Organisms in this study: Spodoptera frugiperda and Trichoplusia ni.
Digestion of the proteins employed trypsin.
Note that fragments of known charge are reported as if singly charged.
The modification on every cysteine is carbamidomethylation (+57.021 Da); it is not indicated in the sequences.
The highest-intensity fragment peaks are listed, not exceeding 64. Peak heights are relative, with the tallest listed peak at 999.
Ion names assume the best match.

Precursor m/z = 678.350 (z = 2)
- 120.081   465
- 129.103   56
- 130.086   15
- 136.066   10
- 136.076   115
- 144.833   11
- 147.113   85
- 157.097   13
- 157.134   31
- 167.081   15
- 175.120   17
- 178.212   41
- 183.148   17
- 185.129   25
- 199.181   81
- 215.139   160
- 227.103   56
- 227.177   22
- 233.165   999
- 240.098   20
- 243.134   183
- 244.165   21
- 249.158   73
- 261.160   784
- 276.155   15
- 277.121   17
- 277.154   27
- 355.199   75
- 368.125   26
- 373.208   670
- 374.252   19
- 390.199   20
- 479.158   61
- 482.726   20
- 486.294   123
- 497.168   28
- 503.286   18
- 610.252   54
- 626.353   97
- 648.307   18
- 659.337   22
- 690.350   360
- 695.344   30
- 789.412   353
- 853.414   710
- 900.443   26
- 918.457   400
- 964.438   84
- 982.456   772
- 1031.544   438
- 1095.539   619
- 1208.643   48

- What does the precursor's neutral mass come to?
  1354.685 Da [(m/z − 1.00728) × 2].

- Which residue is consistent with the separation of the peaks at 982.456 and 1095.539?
  Observed difference: 113.083. Matching residue: leucine or isoleucine (L/I). Residue mass: 113.084.

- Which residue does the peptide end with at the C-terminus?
  Lysine, written K.

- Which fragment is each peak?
  - 147.113: y1 +K
- 276.155: y2 +E
- 373.208: y3 +P
- 486.294: y4 +L
- 690.350: y6 +GM[Oxidation]
- 853.414: y7 +Y
- 982.456: y8 +E
- 1095.539: y9 +I
- 261.160: b2 +FL
- 503.286: b4 +IE
- 129.103: y1-H2O
- 130.086: y1-NH3
- 355.199: y3-H2O
- 626.353: y6-CH4SO
- 789.412: y7-CH4SO
- 918.457: y8-CH4SO
- 964.438: y8-H2O
- 482.726: y8-H2O(2+)
- 1031.544: y9-CH4SO
- 233.165: a2
- 199.181: LI-CO internal
- 215.139: IE-CO internal
- 227.103: PE internal
- 227.177: LI internal
- 243.134: IE internal
- 368.125: YGM[Oxidation] internal
- 497.168: EYGM[Oxidation] internal
- 120.081: imm(F)
- 136.076: imm(Y)

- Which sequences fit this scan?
  FLIEYGM[Oxidation]LPEK
Reliability: 99%

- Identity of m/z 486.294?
  Peak at m/z 486.294, assigned y4: the last 4 residues (LPEK), charge 1+.

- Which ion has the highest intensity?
  m/z 233.165 represents a2, namely the first 2 residues (FL), charge 1+, minus CO.

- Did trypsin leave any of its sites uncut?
  None present.